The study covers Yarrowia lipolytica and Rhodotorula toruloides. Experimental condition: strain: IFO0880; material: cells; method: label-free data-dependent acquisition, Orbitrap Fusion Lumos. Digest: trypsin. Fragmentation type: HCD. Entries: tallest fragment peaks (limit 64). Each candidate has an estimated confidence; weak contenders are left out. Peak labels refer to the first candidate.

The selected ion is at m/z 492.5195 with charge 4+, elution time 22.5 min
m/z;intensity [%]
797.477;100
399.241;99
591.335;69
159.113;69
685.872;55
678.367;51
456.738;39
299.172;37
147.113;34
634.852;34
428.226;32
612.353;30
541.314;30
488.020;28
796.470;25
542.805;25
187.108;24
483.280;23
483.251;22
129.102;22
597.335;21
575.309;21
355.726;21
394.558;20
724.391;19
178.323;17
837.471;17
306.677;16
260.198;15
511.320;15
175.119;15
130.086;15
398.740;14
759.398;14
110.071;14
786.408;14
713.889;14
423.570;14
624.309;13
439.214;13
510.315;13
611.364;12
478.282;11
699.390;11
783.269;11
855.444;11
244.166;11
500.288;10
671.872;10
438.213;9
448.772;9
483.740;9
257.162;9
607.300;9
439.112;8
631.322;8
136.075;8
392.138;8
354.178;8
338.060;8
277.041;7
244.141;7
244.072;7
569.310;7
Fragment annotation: y1 = 147.113 | y2 = 244.166 | y5 = 500.288 | y6 = 597.335 | y6^2+ = 299.172 | y10^2+ = 542.805 | y11^2+ = 591.335 | y11^3+ = 394.558 | y12^2+ = 634.852 | y12^3+ = 423.570 | y13^2+ = 678.367 | y14^2+ = 713.889 | b2 = 244.141 | b4 = 428.226 | b5 = 541.314 | b6 = 612.353 | b6^2+ = 306.677 | b7 = 699.390 | b8 = 786.408 | b13^2+ = 685.872 | b17^3+ = 575.309 | y1-H2O = 129.102 | y1-NH3 = 130.086 | y5-NH3 = 483.251 | parent-H2O^4+ = 488.020 | int(PGQA) = 354.178 | H immonium = 110.071
Peptide: SRPSLASSPPRPHPGQAPK, probability 99%
Modifications: none
Calculated mass: 1966.0497 Da
Error: -0.4 ppm
Matched intensity: 48%
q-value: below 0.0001
Organism: Rhodotorula toruloides
Termini: one end was not made by the enzyme